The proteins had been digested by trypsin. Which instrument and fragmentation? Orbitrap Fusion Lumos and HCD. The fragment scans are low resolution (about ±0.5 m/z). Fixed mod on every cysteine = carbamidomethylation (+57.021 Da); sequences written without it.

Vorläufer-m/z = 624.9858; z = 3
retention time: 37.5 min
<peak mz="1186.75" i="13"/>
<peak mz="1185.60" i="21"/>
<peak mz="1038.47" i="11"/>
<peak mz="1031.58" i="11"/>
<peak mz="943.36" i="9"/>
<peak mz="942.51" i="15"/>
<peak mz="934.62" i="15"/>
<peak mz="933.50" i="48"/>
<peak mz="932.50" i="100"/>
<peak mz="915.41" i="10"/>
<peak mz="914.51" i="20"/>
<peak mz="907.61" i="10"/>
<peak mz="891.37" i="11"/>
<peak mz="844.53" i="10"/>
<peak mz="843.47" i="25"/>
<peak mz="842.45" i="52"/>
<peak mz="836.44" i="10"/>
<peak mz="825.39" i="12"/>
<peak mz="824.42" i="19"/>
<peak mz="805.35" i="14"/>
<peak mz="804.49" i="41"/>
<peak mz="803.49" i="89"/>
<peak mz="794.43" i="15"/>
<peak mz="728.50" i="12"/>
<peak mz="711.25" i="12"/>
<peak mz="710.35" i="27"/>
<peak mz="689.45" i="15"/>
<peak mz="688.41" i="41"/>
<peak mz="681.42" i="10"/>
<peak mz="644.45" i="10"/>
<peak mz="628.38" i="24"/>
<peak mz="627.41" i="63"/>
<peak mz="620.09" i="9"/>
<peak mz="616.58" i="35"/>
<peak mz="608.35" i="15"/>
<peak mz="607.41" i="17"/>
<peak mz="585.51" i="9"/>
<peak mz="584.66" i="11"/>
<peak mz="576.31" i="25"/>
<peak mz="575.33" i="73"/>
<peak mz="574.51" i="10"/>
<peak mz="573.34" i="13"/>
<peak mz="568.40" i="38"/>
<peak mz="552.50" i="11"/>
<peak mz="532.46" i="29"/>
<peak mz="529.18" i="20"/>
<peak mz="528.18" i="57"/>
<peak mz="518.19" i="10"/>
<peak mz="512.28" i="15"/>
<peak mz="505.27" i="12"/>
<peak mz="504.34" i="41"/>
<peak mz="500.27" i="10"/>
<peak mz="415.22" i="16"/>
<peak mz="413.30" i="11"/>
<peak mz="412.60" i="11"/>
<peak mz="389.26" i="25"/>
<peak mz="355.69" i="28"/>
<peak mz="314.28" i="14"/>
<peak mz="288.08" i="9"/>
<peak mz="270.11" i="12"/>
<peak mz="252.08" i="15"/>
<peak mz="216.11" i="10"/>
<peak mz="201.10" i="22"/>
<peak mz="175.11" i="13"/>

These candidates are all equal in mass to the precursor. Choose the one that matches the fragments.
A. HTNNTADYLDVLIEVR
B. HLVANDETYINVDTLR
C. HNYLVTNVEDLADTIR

Answer: C
The b and y ions that match come to 5 for A, 4 for B and 18 for C.

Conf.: 0.99
Identified fragments: y1 at 175.11, b2 at 252.08, b5++ at 314.28, y3 at 389.26, b3 at 415.22, a4 at 500.27, y4 at 504.34, y4 M+1 at 505.27, b4 at 528.18, b4 M+1 at 529.18, y10++ at 573.34, y5 at 575.33, y5 M+1 at 576.31, b5 at 627.41, b5 M+1 at 628.38, y6 at 688.41, y6 M+1 at 689.45, b6-H2O at 710.35, b6-H2O M+1 at 711.25, b6 at 728.50, y7 at 803.49, y7 M+1 at 804.49, b7-H2O at 824.42, b7 at 842.45, b7 M+1 at 843.47, y8-H2O at 914.51, y8-H2O M+1 at 915.41, y8 at 932.50, y8 M+1 at 933.50, y9 at 1031.58, b10 at 1185.60, b10 M+1 at 1186.75